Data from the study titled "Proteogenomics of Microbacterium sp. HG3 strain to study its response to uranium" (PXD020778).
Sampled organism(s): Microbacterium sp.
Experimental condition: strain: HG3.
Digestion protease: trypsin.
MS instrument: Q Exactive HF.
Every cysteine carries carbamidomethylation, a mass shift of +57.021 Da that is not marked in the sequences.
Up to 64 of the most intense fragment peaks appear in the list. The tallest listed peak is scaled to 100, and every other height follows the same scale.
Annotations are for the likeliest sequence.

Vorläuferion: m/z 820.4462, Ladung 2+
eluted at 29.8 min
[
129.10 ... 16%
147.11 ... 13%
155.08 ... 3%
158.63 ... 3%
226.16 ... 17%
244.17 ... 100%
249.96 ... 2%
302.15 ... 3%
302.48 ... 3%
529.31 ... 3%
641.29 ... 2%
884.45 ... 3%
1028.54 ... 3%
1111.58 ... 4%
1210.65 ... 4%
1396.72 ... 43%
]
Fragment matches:
147.11	y1
244.17	y2
884.45	y9
1111.58	y11
1210.65	y12
529.31	b5
1028.54	b10
1396.72	b14
129.10	y1-18
226.16	y2-18
155.08	GP internal
302.15	GPF internal
Candidate: KGPFVQVSGQGPVDPK (highly likely)
Modifications: none
Molecular formula: C74H118N20O22
Calculated monoisotopic mass: 1638.8730 Da
Mass error: +3.0 ppm
Bond coverage: 6 of 15
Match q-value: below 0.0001
Protein: RidA family protein (NMQ05_05565, A0ACD4B9K1)
Position in protein: 25-40